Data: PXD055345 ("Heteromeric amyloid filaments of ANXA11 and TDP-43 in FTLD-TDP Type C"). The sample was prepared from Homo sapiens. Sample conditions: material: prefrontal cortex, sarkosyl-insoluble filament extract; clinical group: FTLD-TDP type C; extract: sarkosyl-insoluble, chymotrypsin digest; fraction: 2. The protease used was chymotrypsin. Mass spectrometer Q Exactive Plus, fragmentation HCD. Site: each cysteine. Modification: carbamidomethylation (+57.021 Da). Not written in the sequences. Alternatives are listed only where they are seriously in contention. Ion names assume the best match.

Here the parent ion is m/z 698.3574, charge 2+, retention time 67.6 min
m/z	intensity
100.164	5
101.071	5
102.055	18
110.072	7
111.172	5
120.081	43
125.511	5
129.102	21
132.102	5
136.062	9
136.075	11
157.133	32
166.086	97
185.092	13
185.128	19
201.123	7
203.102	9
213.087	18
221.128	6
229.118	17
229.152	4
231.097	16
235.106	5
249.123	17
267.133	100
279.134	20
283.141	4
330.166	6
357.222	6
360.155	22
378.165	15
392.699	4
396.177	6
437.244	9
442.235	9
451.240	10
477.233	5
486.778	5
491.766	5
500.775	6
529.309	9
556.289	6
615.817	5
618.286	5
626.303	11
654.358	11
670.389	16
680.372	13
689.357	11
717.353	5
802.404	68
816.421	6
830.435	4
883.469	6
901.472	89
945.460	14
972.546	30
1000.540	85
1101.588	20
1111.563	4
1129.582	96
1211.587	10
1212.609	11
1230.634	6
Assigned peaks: {"y1": 166.09, "y2": 267.13, "y3": 396.18, "y11": 1211.59, "b2": 185.13, "b5": 529.31, "b8": 802.40, "b9": 901.47, "b9^2+": 451.24, "b10": 1000.54, "b10^2+": 500.78, "b11": 1129.58, "b12": 1230.63, "b12^2+": 615.82, "y2-H2O": 249.12, "y3-H2O": 378.17, "y4-H2O": 477.23, "b8-H2O^2+": 392.70, "b9-H2O": 883.47, "b9-H2O^2+": 442.24, "b10-H2O^2+": 491.77, "b11-H2O": 1111.56, "b11-H2O^2+": 556.29, "b12-H2O": 1212.61, "a2": 157.13, "a10": 972.55, "a11": 1101.59, "precursor-H2O^2+": 689.36, "internal-VE-CO": 201.12, "internal-ET-CO": 203.10, "internal-ET-H2O": 213.09, "internal-VE": 229.12, "internal-ET": 231.10, "internal-VET": 330.17, "immonium E": 102.06, "immonium F": 120.08}
Call: ALTSRTGDVVETF
P(correct): 99%
Also possible: n/a
PTMs: none
Calculated mass: 1394.7042 Da
Share of listed intensity explained: 78%
Backbone bonds with an ion: 7 of 12
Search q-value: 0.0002
Protein's organism: Homo sapiens
Observed mass: 1394.700 Da
Stretches of unproven order: A1-L2, T3-R5, T6-D8